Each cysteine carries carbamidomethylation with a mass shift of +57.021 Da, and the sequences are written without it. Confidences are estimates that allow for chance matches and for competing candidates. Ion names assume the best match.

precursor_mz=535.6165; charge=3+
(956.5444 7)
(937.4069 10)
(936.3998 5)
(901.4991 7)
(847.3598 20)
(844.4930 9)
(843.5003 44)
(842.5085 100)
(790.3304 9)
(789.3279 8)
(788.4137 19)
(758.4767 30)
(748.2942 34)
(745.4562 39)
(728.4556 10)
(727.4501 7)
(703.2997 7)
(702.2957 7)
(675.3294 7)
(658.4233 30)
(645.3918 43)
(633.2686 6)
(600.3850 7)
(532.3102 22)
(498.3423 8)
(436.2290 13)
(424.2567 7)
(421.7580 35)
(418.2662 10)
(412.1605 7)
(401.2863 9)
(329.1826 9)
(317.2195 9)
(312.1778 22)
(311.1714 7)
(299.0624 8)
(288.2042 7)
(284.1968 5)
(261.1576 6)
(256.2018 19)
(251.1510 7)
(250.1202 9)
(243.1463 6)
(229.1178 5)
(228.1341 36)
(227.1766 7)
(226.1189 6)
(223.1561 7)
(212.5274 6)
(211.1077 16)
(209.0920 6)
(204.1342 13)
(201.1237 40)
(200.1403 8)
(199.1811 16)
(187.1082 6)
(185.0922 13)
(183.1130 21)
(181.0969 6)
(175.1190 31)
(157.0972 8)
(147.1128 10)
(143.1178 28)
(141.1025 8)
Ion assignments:
y1 +K	147.1128
y2 +G	204.1342
y3 +L	317.2195
y4 +T	418.2662
y5 +N	532.3102
y6 +I	645.3918
y7 +I	758.4767
b2 +NK	243.1463
b5 +ETC	633.2686
b6 +D	748.2942
b7 +V	847.3598
y2-NH3	187.1082
y4-NH3²⁺	201.1237
b2-NH3	226.1189
internal INT-H2O	311.1714
internal INT	329.1826
Hits:
* NKETCDVIINTLGK: 99%
PTMs: only the fixed ones
Chemical formula: C67H117N19O24S
Bond coverage: 10 of 13
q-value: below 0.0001
Protein's organism: Rattus norvegicus

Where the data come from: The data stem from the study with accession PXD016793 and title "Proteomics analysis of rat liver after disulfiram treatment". Organism of origin: Rattus norvegicus. The sample: strain: Sprague-Dawley; material: liver; treatment: none (standard diet alone); dose: 0 mg/kg body weight; medium: standard diet; time: 12 weeks. The protein sample was treated with trypsin for digestion. Mass spectrometer Q Exactive, fragmentation HCD.